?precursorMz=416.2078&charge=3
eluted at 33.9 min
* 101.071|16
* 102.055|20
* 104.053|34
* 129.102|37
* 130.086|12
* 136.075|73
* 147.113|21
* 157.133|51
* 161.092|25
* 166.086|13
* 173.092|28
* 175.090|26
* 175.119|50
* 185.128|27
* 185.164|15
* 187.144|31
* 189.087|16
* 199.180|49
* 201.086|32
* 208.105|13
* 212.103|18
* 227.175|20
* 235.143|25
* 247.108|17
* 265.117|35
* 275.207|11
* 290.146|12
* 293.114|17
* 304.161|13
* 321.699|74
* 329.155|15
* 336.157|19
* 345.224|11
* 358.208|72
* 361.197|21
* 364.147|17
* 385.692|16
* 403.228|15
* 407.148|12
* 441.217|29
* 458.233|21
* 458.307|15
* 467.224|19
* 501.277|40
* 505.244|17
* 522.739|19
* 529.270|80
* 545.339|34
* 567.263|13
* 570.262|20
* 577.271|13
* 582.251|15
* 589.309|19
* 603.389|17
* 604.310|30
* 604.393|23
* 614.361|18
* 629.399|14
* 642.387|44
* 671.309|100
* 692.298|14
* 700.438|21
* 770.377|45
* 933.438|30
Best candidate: LAEYVTEHER - 0.99
Modified residues: none; Monoisotopic mass: 1245.5990 Da; Precursor error: +2.1 ppm; Cleavages seen: 9 of 9; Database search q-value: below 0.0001; Source protein: Uncharacterized protein (AXG93_209s1180, A0A176VHK3); Species: Marchantia polymorpha; Observed mass: 1245.602 Da; Residues whose order the peaks leave open: none
Matched peaks: 175.119 = y(1)+ | 304.161 = y(2)+ | 441.217 = y(3)+ | 570.262 = y(4)+ | 671.309 = y(5)+ | 336.157 = y(5)++ | 770.377 = y(6)+ | 385.692 = y(6)++ | 933.438 = y(7)+ | 467.224 = y(7)++ | 567.263 = y(9)++ | 185.128 = b(2)+ | 522.739 = y(8)-H2O++ | 157.133 = a(2)+ | 364.147 = int AEY | 102.055 = E immonium | 136.075 = Y immonium

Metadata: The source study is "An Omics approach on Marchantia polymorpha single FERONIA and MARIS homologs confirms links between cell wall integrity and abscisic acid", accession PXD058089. Taxon: Marchantia polymorpha. Sample details: run type: fraction series; material: thallus with rhizoids; pooled conditions: Tak-1, Tak-2, Mpfer-1, Mpmri-1; extract: strong cation exchange fractionation; fraction: SCX fraction 8. The digestion used trypsin. Setup: Q Exactive Plus, HCD.